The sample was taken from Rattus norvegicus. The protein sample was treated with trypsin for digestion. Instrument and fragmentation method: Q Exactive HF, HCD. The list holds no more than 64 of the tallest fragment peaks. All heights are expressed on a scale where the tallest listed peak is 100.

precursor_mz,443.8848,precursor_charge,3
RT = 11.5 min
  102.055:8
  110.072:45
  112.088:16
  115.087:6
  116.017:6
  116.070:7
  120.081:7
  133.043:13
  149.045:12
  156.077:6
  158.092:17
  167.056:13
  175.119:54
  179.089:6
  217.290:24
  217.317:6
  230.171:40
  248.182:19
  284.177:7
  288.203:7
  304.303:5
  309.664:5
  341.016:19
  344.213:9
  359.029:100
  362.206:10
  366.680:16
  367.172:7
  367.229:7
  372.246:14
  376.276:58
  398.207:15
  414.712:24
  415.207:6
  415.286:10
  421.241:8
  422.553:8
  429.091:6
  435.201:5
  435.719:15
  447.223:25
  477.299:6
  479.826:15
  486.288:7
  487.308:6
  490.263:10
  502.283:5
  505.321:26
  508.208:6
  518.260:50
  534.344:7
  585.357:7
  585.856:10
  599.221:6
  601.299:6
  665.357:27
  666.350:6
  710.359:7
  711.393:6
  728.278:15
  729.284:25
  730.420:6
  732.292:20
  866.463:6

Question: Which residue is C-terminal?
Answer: It is lysine (K).

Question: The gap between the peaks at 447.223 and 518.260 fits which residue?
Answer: The observed gap, 71.037, agrees with the residue mass of alanine (A), 71.037.

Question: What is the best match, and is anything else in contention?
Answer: (tmt)-GC(cam)AM(ox)C(cam)EK(tmt) (confidence 0.99)

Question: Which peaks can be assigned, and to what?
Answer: 102.055 (Imm-E) | 133.043 (Imm-C(cam)) | 230.171 (tag ion) | 376.276 (y1) | 422.553 (precursor-CH4SO^3) | 447.223 (b2) | 487.308 (y2-H2O) | 490.263 (a3) | 505.321 (y2) | 518.260 (b3) | 601.299 (b4-CH4SO)